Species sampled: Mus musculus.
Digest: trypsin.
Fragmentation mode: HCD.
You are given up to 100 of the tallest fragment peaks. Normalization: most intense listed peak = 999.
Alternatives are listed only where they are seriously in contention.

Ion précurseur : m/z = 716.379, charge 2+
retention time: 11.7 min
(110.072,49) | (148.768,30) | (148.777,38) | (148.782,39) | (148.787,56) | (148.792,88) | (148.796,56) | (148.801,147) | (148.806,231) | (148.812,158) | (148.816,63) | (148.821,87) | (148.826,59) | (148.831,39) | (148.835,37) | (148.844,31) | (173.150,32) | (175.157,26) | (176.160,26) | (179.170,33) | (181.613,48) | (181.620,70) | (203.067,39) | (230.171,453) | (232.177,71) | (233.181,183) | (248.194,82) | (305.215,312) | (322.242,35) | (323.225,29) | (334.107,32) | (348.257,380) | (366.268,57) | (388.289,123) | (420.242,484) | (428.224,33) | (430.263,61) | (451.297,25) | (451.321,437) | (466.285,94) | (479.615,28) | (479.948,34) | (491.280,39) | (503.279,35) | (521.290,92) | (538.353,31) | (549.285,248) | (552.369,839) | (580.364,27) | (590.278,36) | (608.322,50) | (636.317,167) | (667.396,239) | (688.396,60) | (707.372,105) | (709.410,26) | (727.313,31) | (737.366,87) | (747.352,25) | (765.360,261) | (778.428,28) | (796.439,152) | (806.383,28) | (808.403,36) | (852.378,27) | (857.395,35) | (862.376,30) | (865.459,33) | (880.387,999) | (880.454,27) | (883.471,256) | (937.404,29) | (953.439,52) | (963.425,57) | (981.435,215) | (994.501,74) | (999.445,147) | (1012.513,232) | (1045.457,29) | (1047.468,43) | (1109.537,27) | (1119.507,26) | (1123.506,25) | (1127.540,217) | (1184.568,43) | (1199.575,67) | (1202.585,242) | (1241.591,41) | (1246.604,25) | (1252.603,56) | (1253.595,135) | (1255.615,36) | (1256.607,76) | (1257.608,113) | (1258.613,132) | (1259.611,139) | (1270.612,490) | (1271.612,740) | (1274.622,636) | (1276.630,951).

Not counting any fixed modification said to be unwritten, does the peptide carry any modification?
Yes, report a TMTpro tag on the N-terminus and a TMTpro tag on K7.

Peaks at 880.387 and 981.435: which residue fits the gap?
Peak-to-peak difference 101.048; matches threonine (T), residue mass 101.048.

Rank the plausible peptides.
- [+304.2071]-DESEDTK[+304.2071] (confident)

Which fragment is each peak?
y1 at 451.32; y2 at 552.37; y3 at 667.40; y4 at 796.44; y5 at 883.47; y6 at 1012.51; b1 at 420.24; b2 at 549.29; b3 at 636.32; b4 at 765.36; b5 at 880.39; b6 at 981.44; y4-18 at 778.43; y5-18 at 865.46; y6-18 at 994.50; b4-18 at 747.35; b5-18 at 862.38; b6-18 at 963.43; a2 at 521.29; a3 at 608.32; a4 at 737.37; a6 at 953.44; precursor-18^2 at 707.37; intact tag at 305.22